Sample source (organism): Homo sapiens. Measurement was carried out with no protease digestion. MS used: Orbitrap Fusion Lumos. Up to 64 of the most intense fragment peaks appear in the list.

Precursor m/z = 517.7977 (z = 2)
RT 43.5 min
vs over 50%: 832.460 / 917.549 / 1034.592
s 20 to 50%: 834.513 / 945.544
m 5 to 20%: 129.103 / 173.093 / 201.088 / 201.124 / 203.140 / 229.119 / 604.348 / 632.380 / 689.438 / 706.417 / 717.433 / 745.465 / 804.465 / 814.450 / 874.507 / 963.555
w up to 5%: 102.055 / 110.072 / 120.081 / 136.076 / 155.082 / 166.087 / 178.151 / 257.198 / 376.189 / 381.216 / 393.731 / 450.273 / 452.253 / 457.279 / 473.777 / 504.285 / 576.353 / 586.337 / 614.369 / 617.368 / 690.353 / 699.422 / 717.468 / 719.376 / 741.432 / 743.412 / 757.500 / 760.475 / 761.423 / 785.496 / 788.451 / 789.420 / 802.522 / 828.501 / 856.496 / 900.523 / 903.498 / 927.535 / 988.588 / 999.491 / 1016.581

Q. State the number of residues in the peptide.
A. The peptide has 9 residues.

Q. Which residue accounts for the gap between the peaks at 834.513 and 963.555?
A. A difference of 129.042 is observed; it matches glutamate (E), residue mass 129.043.

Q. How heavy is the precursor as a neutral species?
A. 1033.581 Da = 2 × (m/z − 1.00728).

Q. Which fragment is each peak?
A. immonium E 102.055; immonium F 120.081; a2 173.093; b2 201.088; ID-CO internal 201.124; y2 203.140; ID internal 229.119; KK internal 257.198; FID internal 376.189; b4 457.279; KFID internal 504.285; a5 576.353; b5-H2O 586.337; b5 604.348; a6 689.438; b6-H2O 699.422; y6 706.417; b6 717.433; a7 804.465; b7-H2O 814.450; b7 832.460; y7 834.513; a8 917.549; b8-H2O 927.535; b8 945.544; y8 963.555; precursor 1034.592

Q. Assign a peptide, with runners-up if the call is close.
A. AEKKFIDIA
Estimated confidence: 99%

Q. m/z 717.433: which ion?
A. The ion b6 gives the peak at m/z 717.433; it corresponds to the first 6 residues (AEKKFI), charge 1+.

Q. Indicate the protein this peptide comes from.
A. DnaJ homolog subfamily C member 3 (DNAJC3, Q13217), residues 435 to 443.